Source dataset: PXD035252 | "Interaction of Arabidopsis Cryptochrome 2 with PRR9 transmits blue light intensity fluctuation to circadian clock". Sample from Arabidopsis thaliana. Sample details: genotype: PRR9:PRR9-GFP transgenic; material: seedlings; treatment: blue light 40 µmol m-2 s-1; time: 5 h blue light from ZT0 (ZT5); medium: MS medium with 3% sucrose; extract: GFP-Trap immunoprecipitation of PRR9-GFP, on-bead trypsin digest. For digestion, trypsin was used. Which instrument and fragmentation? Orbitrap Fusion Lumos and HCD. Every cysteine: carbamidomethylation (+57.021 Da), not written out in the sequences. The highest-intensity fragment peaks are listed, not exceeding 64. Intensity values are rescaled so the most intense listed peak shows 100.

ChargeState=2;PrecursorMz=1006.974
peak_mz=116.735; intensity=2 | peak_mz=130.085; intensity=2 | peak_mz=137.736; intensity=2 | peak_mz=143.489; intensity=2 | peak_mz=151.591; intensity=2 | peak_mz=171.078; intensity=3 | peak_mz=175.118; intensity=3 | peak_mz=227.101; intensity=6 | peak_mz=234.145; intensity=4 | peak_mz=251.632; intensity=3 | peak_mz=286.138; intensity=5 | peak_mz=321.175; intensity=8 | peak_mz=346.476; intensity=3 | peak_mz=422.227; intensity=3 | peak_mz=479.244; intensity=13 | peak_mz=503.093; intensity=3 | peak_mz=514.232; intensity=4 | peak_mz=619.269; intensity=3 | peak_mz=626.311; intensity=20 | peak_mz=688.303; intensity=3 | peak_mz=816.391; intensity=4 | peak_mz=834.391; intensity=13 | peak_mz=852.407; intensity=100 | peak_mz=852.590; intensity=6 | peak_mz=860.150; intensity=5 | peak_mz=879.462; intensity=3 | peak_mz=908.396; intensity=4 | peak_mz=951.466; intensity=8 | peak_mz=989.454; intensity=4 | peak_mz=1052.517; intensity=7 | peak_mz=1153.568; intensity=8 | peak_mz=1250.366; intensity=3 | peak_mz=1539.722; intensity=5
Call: ADVSTGGGSQTTVPEFGTSSK (almost certain)
Bond coverage: 11 of 20 | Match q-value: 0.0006 | Observed mass: 2011.933 Da | Residues the ladder does not order: A1-V3, S4-T5, G6-Q10, P14-E15, S20-K21
Annotation: 130.085 y1-NH3 | 227.101 int(PE) | 234.145 y2 | 286.138 b3 | 321.175 y3 | 422.227 y4 | 479.244 y5 | 619.269 int(PEFGTS) | 626.311 y6 | 834.391 y8-H2O | 852.407 y8 | 951.466 y9 | 1052.517 y10 | 1153.568 y11 | 1539.722 y16